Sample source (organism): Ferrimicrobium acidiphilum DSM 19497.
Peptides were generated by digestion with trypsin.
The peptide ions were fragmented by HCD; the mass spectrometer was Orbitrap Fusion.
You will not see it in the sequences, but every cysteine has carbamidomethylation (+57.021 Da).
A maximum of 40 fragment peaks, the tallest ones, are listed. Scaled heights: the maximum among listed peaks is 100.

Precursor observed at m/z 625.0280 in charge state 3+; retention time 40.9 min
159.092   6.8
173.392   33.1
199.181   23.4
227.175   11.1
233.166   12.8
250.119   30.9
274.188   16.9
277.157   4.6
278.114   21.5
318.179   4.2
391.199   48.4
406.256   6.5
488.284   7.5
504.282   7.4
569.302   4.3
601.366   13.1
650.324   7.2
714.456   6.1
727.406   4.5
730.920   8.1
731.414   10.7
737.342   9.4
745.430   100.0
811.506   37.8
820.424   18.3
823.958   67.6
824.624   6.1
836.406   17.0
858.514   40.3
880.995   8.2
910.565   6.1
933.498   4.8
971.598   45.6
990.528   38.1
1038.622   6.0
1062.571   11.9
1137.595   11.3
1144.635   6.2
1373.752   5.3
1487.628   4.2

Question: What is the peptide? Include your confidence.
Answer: IIWGLDHQVPIIVDVR
Assignment confidence: 99%

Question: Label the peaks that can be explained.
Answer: 823.958 (y14++) | 811.506 (y7) | 199.181 (a2) | 274.188 (y2) | 601.366 (y5) | 1062.571 (b9) | 227.175 (b2) | 730.920 (y13++) | 488.284 (y4) | 159.092 (immonium W) | 406.256 (y7++) | 910.565 (y8) | 714.456 (y6) | 1038.622 (y9)
Further peaks fit a co-eluting peptide: IFGLGLETWSK [z=2] - 318.179 (b3) | 820.424 (y7) | 990.528 (y9) | 1137.595 (y10)